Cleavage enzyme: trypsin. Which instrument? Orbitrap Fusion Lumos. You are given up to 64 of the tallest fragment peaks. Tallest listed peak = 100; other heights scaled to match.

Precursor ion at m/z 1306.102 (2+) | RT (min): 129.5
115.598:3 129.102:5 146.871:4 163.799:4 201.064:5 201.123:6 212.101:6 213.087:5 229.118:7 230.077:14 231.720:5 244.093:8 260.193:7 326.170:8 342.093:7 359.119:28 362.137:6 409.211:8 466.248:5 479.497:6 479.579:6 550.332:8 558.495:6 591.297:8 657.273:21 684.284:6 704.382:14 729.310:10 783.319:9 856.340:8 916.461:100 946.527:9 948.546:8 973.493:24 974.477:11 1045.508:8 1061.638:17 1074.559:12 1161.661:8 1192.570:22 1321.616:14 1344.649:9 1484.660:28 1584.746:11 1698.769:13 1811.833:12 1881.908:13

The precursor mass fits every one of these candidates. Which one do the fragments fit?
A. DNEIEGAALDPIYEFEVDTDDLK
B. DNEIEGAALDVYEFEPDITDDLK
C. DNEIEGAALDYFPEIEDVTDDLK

B fits best.

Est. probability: 0.99
Matched peaks:
mz,ion
129.102,y1-H2O
201.123,internal LD-CO
213.087,internal PD
229.118,internal LD
230.077,b2
244.093,internal NE
260.193,y2
326.170,internal PDI
342.093,b3-NH3
359.119,b3
591.297,y5
657.273,internal PDITDD
704.382,y6
729.310,b7
783.319,b8-NH3
916.461,y8
1045.508,y9
1192.570,y10
1321.616,y11
1484.660,y12
1698.769,y14